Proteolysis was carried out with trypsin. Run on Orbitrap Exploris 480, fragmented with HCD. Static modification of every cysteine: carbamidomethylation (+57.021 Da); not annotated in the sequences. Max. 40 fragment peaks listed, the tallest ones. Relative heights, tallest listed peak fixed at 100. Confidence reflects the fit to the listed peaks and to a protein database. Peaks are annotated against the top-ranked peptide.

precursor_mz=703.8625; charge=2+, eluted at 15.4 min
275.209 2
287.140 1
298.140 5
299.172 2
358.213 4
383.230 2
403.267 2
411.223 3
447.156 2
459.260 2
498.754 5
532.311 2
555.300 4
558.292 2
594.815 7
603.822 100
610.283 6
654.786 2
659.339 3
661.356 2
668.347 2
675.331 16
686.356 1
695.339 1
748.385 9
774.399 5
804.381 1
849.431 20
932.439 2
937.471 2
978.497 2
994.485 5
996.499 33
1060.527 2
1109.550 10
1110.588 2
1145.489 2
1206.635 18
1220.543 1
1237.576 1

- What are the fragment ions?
  m/z 275.21: y2+
m/z 403.27: y3+
m/z 532.31: y4+
m/z 661.36: y5+
m/z 748.39: y6+
m/z 849.43: y7+
m/z 996.50: y8+
m/z 498.75: y8++
m/z 555.30: y9++
m/z 1206.64: y10+
m/z 603.82: y10++
m/z 668.35: y11++
m/z 298.14: b3+
m/z 411.22: b4+
m/z 558.29: b5+
m/z 659.34: b6+
m/z 978.50: y8-H2O+
m/z 594.82: y10-H2O++
m/z 383.23: a4+
m/z 358.21: int. PLF
m/z 459.26: int. PLFT

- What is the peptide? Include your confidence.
  - AEPLFTSEEQKK | very high, 99%
Probably mixed in: AVQDGYVPDATGSK, 2+, precursor 704.34. Ions: b3+ 299.17, y7+ 675.33, y8+ 774.40, y10+ 994.49, y12+ 1237.58